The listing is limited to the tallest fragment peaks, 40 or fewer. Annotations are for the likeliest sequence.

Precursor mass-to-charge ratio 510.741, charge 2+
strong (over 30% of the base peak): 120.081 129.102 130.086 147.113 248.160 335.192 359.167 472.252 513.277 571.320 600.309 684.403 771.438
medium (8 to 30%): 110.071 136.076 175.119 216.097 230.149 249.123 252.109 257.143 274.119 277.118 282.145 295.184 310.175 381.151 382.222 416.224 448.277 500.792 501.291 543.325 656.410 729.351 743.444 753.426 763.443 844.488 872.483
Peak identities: 175.119: y1, 416.224: y4, 513.277: y5, 257.143: y5 2+, 600.309: y6, 729.351: y7, 274.119: b3-H2O, 282.145: SPP internal, 120.081: Imm-F
Shortlist:
1. GSFESPPSGR (prob. 99%)
Chemical formula: C43H65N13O16
Explained intensity: 22%
Backbone bonds with an ion: 5 of 9
Neutral mass: 1019.467 Da
Order not shown by the fragments: G1-F3, P7-G9
Likely also present: RSDIVISTK (2+), giving 147.113: y1, 248.160: y2, 335.192: y3, 359.167: b3, 448.277: y4, 472.252: b4, 571.320: b5, 684.403: b6, 771.438: b7, 872.483: b8

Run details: The specimen is from Arabidopsis thaliana. The sample: material: anthers; time: flower stage 12-15; genotype: wild type; extract: anti-FLAG immunoprecipitation. Proteolytic enzyme: trypsin. Instrument: LTQ; fragmentation: HCD.